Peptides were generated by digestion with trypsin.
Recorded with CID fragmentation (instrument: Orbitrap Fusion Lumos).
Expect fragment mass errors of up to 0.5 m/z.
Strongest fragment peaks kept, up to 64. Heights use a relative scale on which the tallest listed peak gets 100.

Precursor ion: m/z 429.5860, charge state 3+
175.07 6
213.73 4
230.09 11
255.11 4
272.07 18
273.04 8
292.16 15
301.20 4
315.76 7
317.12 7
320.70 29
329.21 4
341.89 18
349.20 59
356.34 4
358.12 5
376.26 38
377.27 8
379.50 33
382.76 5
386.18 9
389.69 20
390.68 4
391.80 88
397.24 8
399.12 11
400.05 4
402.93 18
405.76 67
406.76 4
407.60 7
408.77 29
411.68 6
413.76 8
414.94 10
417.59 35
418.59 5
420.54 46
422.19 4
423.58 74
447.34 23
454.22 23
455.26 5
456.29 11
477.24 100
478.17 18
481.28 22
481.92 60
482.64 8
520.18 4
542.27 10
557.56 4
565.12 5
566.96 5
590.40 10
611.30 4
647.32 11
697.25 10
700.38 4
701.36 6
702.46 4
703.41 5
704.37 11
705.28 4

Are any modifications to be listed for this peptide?
Yes. Mods: a TMT 6/10/11-plex tag on the N-terminus and a TMT 6/10/11-plex tag on K8.

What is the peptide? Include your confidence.
[TMT6plex]-SHEGGITK[TMT6plex] 0.90; else [TMT6plex]-DHTVQTK[TMT6plex] 0.05
The fragments do not clearly separate these candidates.

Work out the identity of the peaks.
292.16,b3(2+)
317.12,b1
320.70,b4(2+)
349.20,b5(2+)
376.26,y1
377.27,y1+i
405.76,b6(2+)
417.59,y6(2+)
423.58,parent-H2O(3+)
447.34,b7-H2O(2+)
454.22,b2
455.26,b2+i
456.29,b7(2+)
477.24,y2
478.17,y2+i
590.40,y3
647.32,y4
697.25,b5
704.37,y5
705.28,y5+i

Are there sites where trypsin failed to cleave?
No.